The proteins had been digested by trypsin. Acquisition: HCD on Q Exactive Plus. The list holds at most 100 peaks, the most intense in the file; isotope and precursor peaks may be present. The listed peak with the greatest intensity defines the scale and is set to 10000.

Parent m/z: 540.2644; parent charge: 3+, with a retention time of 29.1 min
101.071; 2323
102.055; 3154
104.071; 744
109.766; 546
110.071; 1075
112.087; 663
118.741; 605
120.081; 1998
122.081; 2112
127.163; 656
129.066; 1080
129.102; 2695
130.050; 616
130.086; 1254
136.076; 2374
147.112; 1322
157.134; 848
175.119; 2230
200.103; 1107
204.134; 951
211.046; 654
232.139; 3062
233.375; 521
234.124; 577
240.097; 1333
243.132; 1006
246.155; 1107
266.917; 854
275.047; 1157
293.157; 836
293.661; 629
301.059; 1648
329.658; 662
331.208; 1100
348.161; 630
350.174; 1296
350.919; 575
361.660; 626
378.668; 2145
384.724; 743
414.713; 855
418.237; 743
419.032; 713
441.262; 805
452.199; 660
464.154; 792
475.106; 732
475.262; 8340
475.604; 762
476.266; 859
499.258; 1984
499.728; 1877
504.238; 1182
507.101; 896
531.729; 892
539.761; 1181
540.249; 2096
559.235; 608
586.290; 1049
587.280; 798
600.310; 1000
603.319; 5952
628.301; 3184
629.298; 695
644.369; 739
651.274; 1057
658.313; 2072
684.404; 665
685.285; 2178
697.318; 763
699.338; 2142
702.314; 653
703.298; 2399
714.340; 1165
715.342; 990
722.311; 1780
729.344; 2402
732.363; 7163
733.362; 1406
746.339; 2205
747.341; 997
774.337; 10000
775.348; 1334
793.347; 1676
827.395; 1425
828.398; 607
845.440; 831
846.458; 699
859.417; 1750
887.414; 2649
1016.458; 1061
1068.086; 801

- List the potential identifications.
  DRESGGTAIEQGSVGR
Confidence in the match: high, 99%

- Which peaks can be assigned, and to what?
  immonium Q: 101.07
immonium E: 102.06
immonium R-NH3: 112.09
y1: 175.12
y2: 232.14
int(IE): 243.13
y6-H2O^2: 293.16
y6-H2O^2 M+1: 293.66
y3: 331.21
b8-H2O^2: 378.67
y8-NH3^2: 414.71
y4: 418.24
y5: 475.26
y5 M+1: 476.27
b10-H2O^2: 499.73
y6-NH3: 586.29
y6: 603.32
b7-H2O: 685.29
b7: 703.30
y7: 732.36
y7 M+1: 733.36
a8: 746.34
a8 M+1: 747.34
b8: 774.34
b8 M+1: 775.35
y8: 845.44
b9: 887.41
b10: 1016.46